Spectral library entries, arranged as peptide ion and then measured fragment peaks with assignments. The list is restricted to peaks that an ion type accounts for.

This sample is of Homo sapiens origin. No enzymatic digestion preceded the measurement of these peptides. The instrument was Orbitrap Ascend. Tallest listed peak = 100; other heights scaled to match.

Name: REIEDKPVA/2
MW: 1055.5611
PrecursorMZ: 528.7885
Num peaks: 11
286.176 9 y3
399.235 1 b3
414.271 1 y4
643.305 13 b5
754.374 1 b6-NH3
771.401 25 b6
850.442 3 b7-H2O
868.452 11 b7
939.526 15 a8
967.521 17 b8
1056.569 100 parent
Confidence: 95%

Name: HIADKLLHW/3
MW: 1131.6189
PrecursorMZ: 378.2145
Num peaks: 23
110.071 100 immonium H
159.092 42 immonium W
205.097 9 y1
223.155 92 a2
251.150 82 b2
274.153 14 b5-H2O²⁺
304.176 22 b3-H2O
322.188 11 b3
324.147 10 y2-H2O
330.695 4 b6-H2O²⁺
342.158 36 y2
364.235 17 LLH internal
428.250 5 IADK internal
437.214 25 b4
455.241 22 y3
455.767 5 b8-H2O²⁺
464.771 5 b8²⁺
565.310 6 b5
568.325 10 y4
650.401 12 a6
660.385 6 b6-H2O
678.395 25 b6
791.478 11 b7
Confidence: 99%

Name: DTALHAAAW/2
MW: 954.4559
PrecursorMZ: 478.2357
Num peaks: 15
159.092 5 immonium W
189.087 5 a2
199.072 19 b2-H2O
205.097 10 y1
217.082 100 b2
276.134 5 y2
322.188 3 ALH internal
393.225 3 ALHA internal
538.263 4 b5
609.300 7 b6
662.330 2 b7-H2O
680.337 15 b7
733.360 3 b8-H2O
739.389 3 y7
751.372 12 b8
Confidence: 99%

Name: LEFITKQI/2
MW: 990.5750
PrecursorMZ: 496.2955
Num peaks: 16
120.081 31 immonium F
132.102 12 y1
215.139 100 a2
242.150 13 y2-H2O
243.135 58 b2
260.162 11 y2
358.210 16 b6-NH3²⁺
366.725 19 b6²⁺
371.230 17 y3-NH3
388.255 15 y3
390.202 10 b3
489.304 28 y4
602.391 16 y5
732.439 23 b6
749.458 72 y6
878.497 21 y7
Confidence: 99%

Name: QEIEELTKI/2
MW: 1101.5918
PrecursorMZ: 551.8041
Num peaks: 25
132.102 10 y1
230.113 20 a2
240.098 27 b2-H2O
241.082 26 b2-NH3
243.170 10 y2-NH3
258.109 23 b2
260.197 60 y2
354.166 34 b3-NH3
358.197 11 y6-NH3²⁺
361.245 36 y3
372.177 21 EIE internal
474.329 35 y4
482.227 13 b4-H2O
483.207 18 b4-NH3
585.359 12 y5-H2O
603.371 55 y5
611.267 33 b5-H2O
612.252 26 b5-NH3
714.404 36 y6-H2O
724.352 36 b6-H2O
732.414 94 y6
825.398 32 b7-H2O
845.500 100 y7
971.506 45 b8
974.541 11 y8
Confidence: 99%